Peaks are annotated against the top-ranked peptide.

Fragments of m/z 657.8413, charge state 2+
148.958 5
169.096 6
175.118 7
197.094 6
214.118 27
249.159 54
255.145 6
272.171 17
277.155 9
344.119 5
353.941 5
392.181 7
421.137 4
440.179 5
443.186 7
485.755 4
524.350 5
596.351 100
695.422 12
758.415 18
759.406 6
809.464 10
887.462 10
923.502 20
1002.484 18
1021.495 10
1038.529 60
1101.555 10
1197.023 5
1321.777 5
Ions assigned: 175.118 = y1, 249.159 = a2, 255.145 = y2-NH3, 272.171 = y2, 277.155 = b2, 344.119 = int. DNN, 392.181 = b3, 443.186 = int. DNNV, 596.351 = y5, 695.422 = y6, 809.464 = y7, 923.502 = y8, 1021.495 = y9-NH3, 1038.529 = y9
Best hit: YIDNNVPNLPR
Confidence in the match: very high
Molecular formula: C58H91N17O18 | Precursor mass error: -3.6 ppm | Cleavages seen: 7 of 10 | Measured neutral mass: 1313.668 Da | Order taken from the database: Y1-I2, P7-L9
Looks chimeric with: VNVDEVGGEALGR [z=2] - 214.118 = b2, 758.415 = y8, 887.462 = y9, 1002.484 = y10, 1101.555 = y11

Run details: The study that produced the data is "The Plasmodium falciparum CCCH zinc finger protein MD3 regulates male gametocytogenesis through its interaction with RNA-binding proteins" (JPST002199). Conditions of this sample: organism: Plasmodium falciparum. The protein sample was treated with trypsin for digestion. Fragmentation by HCD.